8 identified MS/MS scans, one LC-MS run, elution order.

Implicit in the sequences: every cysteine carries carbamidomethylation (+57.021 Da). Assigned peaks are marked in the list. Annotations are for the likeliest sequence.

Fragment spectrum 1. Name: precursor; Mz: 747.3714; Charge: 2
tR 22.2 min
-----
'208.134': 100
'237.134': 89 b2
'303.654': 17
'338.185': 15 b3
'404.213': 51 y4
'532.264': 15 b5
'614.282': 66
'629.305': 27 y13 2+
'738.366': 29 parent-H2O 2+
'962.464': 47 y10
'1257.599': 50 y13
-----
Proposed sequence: VHTGHGEGTTIGAEK
ID confidence: fairly confident

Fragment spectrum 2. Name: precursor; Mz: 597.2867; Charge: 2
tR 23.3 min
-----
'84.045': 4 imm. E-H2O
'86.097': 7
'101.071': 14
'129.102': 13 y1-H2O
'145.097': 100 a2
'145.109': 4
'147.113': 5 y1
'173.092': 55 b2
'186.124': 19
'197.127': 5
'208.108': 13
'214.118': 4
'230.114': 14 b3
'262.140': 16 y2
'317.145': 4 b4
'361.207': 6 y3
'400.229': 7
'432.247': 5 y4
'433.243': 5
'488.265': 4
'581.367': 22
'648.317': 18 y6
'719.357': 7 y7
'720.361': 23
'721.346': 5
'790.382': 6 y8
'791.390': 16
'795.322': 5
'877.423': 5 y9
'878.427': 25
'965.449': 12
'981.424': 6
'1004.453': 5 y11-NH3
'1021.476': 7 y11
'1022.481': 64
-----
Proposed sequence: TAGSSAASEAVDK
ID confidence: confident

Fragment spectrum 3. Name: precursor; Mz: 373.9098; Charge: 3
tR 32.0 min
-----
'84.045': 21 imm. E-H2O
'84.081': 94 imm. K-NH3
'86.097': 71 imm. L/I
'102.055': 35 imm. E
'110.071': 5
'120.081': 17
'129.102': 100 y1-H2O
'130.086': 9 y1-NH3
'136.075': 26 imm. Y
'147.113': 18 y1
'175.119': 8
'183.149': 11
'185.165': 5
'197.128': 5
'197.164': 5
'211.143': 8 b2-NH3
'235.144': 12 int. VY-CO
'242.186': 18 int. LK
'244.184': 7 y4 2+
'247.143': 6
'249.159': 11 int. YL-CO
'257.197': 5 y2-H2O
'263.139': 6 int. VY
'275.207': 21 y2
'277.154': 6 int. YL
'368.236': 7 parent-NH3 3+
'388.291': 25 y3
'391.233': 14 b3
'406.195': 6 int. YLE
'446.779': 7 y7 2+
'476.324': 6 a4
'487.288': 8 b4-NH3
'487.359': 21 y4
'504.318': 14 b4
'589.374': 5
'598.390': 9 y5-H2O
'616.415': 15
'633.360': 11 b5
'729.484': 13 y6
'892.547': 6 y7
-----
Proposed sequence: KVYLEVLKK
ID confidence: confident

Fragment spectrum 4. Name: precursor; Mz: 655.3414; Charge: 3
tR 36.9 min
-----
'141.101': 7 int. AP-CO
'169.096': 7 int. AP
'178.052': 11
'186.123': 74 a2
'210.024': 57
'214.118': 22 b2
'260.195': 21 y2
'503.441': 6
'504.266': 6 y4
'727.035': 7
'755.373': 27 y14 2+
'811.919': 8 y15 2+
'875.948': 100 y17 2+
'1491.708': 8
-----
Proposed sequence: NVGAIPRPEAPTAADEDLK
ID confidence: fairly confident

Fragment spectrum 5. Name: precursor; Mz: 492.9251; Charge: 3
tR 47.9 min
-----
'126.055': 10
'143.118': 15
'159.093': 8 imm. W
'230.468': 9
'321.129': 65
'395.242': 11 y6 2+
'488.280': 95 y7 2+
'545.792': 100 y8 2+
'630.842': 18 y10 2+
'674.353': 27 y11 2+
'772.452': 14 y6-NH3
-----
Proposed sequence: ESGLDWTFLRPR
ID confidence: fairly confident

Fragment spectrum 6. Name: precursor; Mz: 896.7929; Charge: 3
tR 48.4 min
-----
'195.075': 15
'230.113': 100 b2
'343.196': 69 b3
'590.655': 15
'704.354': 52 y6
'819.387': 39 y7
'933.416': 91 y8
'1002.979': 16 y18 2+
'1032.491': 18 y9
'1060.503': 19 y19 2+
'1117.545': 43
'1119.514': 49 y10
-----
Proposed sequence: TQLLLDTIADKEEVSVNDGELTER
ID confidence: fairly confident

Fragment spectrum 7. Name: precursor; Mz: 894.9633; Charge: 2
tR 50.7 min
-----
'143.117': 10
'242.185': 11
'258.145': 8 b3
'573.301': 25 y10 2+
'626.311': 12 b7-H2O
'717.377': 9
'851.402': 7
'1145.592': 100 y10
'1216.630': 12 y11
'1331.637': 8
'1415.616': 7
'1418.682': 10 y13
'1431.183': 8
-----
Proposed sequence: VGTLSDAPPSIYLENGR
ID confidence: fairly confident

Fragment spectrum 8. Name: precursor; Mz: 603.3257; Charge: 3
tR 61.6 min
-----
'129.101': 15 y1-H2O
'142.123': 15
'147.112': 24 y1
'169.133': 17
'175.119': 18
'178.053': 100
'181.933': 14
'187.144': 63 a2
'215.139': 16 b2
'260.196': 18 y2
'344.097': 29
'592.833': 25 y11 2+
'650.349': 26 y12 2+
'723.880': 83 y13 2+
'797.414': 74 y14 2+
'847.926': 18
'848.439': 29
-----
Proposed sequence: LTFFDGEVRPGETVLK
ID confidence: fairly confident

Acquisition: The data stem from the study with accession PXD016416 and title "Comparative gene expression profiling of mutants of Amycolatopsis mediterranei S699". Biological source: Amycolatopsis mediterranei S699. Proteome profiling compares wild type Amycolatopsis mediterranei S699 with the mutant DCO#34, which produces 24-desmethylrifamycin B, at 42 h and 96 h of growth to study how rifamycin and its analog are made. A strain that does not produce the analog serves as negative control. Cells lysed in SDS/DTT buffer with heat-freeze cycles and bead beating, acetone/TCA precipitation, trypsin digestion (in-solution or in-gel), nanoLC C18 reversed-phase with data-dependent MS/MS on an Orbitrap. Experimental condition: material: cells. The proteins underwent trypsin digestion. MS instrument: Q Exactive.